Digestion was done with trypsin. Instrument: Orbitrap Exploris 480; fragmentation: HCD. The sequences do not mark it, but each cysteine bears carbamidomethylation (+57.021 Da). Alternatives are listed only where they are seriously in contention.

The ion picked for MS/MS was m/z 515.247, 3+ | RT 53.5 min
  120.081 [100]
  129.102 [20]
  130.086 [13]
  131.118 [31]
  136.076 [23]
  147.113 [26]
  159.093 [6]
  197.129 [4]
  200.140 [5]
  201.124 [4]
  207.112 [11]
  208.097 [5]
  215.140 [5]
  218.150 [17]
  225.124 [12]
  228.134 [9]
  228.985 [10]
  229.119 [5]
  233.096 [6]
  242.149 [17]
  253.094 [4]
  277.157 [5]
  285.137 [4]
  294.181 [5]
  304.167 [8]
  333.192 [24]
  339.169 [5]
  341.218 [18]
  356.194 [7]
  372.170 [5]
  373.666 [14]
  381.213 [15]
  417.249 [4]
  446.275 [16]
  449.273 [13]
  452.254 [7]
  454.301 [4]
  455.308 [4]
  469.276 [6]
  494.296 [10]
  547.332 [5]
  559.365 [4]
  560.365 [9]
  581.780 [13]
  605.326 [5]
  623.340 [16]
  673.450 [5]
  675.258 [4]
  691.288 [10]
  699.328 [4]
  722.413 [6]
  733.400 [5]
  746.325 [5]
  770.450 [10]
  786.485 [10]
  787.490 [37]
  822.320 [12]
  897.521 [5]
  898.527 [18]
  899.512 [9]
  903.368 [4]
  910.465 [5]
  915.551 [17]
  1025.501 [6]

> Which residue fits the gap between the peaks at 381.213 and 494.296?
The peaks are 113.083 apart, matching leucine or isoleucine (L/I) with residue mass 113.084.

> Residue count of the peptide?
Residue count: 13.

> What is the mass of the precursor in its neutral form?
1542.719 Da, where the mass equals 3 times (m/z − 1.00728).

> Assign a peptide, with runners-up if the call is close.
FSFHDGMVELYAK
Probability correct: 99%

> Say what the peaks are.
immonium F = 120.08; y1-H2O = 129.10; y1-NH3 = 130.09; immonium Y = 136.08; y1 = 147.11; y2-H2O = 200.14; y2-NH3 = 201.12; a2 = 207.11; y2 = 218.15; internal VE = 229.12; internal HD = 253.09; internal FH = 285.14; y3 = 381.21; y4 = 494.30; y10^2+ = 581.78; y5-H2O = 605.33; y5 = 623.34; b6 = 691.29; y6 = 722.41; b7 = 822.32; b8-H2O = 903.37; y8 = 910.47; y9 = 1025.50